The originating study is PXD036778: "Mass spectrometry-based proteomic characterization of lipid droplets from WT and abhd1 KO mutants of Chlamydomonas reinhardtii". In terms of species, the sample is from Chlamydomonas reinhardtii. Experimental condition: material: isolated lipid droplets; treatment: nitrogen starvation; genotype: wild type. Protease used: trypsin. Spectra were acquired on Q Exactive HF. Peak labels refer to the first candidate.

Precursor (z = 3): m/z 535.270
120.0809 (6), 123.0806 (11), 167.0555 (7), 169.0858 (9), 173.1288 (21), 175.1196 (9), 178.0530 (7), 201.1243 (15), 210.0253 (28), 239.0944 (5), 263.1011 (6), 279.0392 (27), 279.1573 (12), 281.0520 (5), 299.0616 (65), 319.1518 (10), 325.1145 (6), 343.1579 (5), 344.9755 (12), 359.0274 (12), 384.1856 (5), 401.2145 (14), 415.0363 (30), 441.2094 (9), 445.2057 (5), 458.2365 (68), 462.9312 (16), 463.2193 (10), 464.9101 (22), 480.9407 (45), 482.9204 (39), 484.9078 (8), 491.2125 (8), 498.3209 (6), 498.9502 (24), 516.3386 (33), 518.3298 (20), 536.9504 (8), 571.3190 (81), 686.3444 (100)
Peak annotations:
175.1196 y1+ +R
401.2145 y3+ +PE
458.2365 y4+ +G
571.3190 y5+ +I
686.3444 y6+ +D
201.1243 b2+ +SI
463.2193 b4+ +FD
384.1856 y3-NH3+
441.2094 y4-NH3+
445.2057 b4-H2O+
173.1288 a2+
263.1011 internal FD
491.2125 internal FDID
120.0809 immonium F
Best candidate: SIFDIDNIDIGPER
ID confidence: 0.99
Chemical formula: C70H110N18O25
Theoretical neutral mass: 1602.7890 Da
Bond coverage: 7 of 13
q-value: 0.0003
Protein's organism: Chlamydomonas reinhardtii
Observed mass: 1602.788 Da
Order not fixed by the main ion series: S1-I2, F3-D4, I5-I8, P12-E13